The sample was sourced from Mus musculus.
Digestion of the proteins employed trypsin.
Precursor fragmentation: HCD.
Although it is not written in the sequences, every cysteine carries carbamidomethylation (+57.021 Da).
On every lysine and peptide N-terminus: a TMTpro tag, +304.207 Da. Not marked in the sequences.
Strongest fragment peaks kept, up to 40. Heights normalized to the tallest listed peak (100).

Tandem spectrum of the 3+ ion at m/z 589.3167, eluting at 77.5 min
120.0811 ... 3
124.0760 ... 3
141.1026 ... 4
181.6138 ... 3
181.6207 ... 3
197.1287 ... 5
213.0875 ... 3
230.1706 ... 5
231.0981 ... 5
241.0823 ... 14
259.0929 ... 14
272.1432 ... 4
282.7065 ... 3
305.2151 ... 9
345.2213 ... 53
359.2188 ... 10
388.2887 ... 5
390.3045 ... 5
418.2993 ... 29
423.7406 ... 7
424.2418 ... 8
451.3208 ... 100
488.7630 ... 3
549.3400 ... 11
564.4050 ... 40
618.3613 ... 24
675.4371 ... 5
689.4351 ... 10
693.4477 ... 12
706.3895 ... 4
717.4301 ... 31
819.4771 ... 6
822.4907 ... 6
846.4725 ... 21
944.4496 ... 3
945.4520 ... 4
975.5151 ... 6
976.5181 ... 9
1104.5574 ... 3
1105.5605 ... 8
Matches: {"LMS[Phospho]VEEELK": "near certain, 99%"}
Modified residues: phosphorylation on S3
Share of listed intensity explained: 68%
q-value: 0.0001
Organism: Mus musculus
Order taken from the database: S3-E5
Identified fragments:
| m/z | ion |
|---|---|
| 231.0981 | int. EE-CO |
| 241.0823 | int. EE-H2O |
| 259.0929 | int. EE |
| 282.7065 | y_2++ |
| 305.2151 | whole tag |
| 390.3045 | a_1 |
| 418.2993 | b_1 |
| 451.3208 | y_1 |
| 549.3400 | b_2 |
| 564.4050 | y_2 |
| 618.3613 | b_3-H3PO4 |
| 675.4371 | y_3-H2O |
| 693.4477 | y_3 |
| 717.4301 | b_4-H3PO4 |
| 822.4907 | y_4 |
| 846.4725 | b_5-H3PO4 |
| 944.4496 | b_5 |
| 975.5151 | b_6-H3PO4 |
| 1104.5574 | b_7-H3PO4 |